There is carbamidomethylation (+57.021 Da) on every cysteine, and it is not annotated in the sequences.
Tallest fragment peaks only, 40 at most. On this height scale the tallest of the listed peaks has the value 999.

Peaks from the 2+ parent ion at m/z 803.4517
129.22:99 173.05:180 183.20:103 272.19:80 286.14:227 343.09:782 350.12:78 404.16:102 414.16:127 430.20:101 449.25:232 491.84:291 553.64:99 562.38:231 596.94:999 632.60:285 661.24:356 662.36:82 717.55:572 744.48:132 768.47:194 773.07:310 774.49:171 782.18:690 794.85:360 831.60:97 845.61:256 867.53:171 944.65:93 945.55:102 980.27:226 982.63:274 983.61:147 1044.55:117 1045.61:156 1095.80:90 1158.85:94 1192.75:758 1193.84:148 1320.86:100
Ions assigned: 449.25: y5, 562.38: y6, 774.49: y8, 845.61: y9, 982.63: y10, 491.84: y10++, 1095.80: y11, 1192.75: y12, 596.94: y12++, 632.60: y13++, 1320.86: y14, 717.55: y15++, 173.05: b1, 286.14: b2, 343.09: b3, 414.16: b4, 945.55: b9, 1044.55: b10, 661.24: y14++ or y7, 794.85: precursor-H2O++, 983.61: y10 iso1, 1193.84: y12 iso1
Matches:
1. (+43.01)-ELGAPIHALVLGTGSK: fairly confident
PTMs: carbamylation on the N-terminus
Molecular formula: C71H120N20O22
Theoretical neutral mass: 1604.8886 Da
Intensity explained: 70%
Cleavages seen: 11 of 15
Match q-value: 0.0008
Residues whose order the peaks leave open: G12-K16

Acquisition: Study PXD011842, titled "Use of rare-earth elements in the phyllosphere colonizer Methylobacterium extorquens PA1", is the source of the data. Sample organism: Methylorubrum extorquens PA1. The sample: strain: PA1; material: bacterial cells. Proteins were subjected to digestion with trypsin. The peptide ions were fragmented by HCD; the mass spectrometer was Orbitrap Fusion. Low-resolution MS/MS; allow 0.5 m/z on fragment masses.